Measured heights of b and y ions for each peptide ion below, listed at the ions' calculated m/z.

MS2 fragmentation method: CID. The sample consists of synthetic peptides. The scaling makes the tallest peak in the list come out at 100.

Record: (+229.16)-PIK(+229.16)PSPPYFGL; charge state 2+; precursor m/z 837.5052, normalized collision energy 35
440.307 8 "b2" / 491.328 8 "b5++" / 539.855 2 "b6++" / 588.381 3 "b7++" / 596.308 4 "y5" /
669.913 90 "b8++" / 693.361 66 "y6" / 743.447 100 "b9++" / 771.958 70 "b10++" / 797.565 58 "b3" /
877.445 19 "y8" / 894.618 2 "b4" / 981.650 38 "b5" / 1234.703 8 "y9" / 1338.819 2 "b8" /
1347.787 1 "y10"

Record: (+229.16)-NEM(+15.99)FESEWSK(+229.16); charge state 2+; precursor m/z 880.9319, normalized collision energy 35
344.213 18 "b1" / 376.276 27 "y1" / 463.308 36 "y2" / 473.256 51 "b2" / 620.291 10 "b3" /
649.387 100 "y3" / 767.360 10 "b4" / 778.430 21 "y4" / 865.462 59 "y5" / 896.402 19 "b5" /
983.434 7 "b6" / 994.504 22 "y6" / 1112.477 36 "b7" / 1141.573 31 "y7" / 1288.608 19 "y8" /
1298.556 11 "b8" / 1385.588 8 "b9" / 1417.651 4 "y9"

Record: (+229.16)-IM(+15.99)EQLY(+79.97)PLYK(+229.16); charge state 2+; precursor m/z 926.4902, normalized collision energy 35
343.254 14 "b1" / 376.276 43 "y1" / 490.290 13 "b2" / 539.339 26 "y2" / 619.332 24 "b3" /
652.423 2 "y3" / 681.849 8 "y8++" / 747.391 21 "b4" / 749.476 100 "y4" / 755.367 1 "y9++" /
860.475 26 "b5" / 992.506 31 "y5" / 1103.505 46 "b6" / 1105.590 36 "y6" / 1200.557 2 "b7" /
1233.648 3 "y7" / 1313.641 10 "b8" / 1362.691 5 "y8" / 1476.705 24 "b9" / 1509.726 9 "y9"

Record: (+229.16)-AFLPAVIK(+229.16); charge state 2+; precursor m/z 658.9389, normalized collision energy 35
301.207 14 "b1" / 376.276 21 "y1" / 448.276 50 "b2" / 489.360 19 "y2" / 561.360 67 "b3" /
588.428 8 "y3" / 729.450 7 "b5" / 756.518 100 "y5" / 828.518 12 "b6" / 869.602 15 "y6" /
941.602 8 "b7" / 1016.671 12 "y7"